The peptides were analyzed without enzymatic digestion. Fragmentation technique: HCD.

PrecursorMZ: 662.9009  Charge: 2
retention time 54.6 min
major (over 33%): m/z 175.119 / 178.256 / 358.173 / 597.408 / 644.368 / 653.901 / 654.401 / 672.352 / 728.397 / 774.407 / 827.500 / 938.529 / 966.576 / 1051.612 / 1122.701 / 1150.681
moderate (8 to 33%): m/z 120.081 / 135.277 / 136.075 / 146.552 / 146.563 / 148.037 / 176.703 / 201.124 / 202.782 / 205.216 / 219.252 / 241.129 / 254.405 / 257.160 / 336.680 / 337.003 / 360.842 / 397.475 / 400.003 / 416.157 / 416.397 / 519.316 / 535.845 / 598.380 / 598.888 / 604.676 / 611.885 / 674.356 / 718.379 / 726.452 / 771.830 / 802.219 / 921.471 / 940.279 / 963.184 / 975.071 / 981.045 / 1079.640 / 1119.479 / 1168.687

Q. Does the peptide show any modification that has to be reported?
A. None.

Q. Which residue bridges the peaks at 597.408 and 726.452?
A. The residue matching the gap of 129.044 is glutamate (E), residue mass 129.043.

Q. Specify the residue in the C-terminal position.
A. Arginine, i.e. R.

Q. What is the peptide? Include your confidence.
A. EVIRTEPIIVR
P(correct): 99%

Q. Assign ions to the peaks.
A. 175.119 -> y1, 597.408 -> y5, 726.452 -> y6, 827.500 -> y7, 598.380 -> y10²⁺, 728.397 -> b6, 938.529 -> b8, 1051.612 -> b9, 1150.681 -> b10, 257.160 -> y2-NH3, 966.576 -> y8-NH3, 201.124 -> a2, 653.901 -> p-H2O²⁺, 654.401 -> p-H2O²⁺+i

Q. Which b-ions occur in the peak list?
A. b6, b8, b9 and b10.

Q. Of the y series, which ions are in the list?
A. y1, y5, y6, y7 and y10.

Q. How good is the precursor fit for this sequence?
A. -0.1 ppm, based on a calculated m/z of 662.9010.